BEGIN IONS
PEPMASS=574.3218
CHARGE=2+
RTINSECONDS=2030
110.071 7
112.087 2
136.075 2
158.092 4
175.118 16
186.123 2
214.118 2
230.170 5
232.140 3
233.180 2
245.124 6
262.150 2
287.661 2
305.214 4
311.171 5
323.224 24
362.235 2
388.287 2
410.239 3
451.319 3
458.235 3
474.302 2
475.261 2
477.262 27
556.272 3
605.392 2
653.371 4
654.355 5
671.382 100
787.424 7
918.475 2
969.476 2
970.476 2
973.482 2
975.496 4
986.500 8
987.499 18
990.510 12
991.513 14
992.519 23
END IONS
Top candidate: (+304.21)-GDPVNVSR [0.99]
Modified residues: a TMTpro tag on the N-terminus; Calculated mass: 1146.6318 Da; Precursor mass error: -2.4 ppm; Matched intensity: 57%; Bonds covered: 6 of 7; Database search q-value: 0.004; From protein: Protein-glutamine gamma-glutamyltransferase K (TGM1, P22735); Position in protein: 316-323; Order not fixed by the main ion series: P3-V4
Ion assignments: 671.382 is y6+, 477.262 is b2+, 175.118 is y1+, 787.424 is b5+, 245.124 is y2-NH3+, 311.171 is internal PVN, 654.355 is y6-NH3+, 653.371 is y6-H2O+, 305.214 is intact tag, 158.092 is y1-NH3+, 410.239 is internal PVNV, 458.235 is y4-NH3+, 262.150 is y2+, 475.261 is y4+, 362.235 is b1+, 214.118 is internal VN, 112.087 is immonium R-NH3, 186.123 is internal VN-CO

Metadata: Biological source: Homo sapiens. The digest was prepared with trypsin. These are HCD spectra acquired on Orbitrap Exploris 480.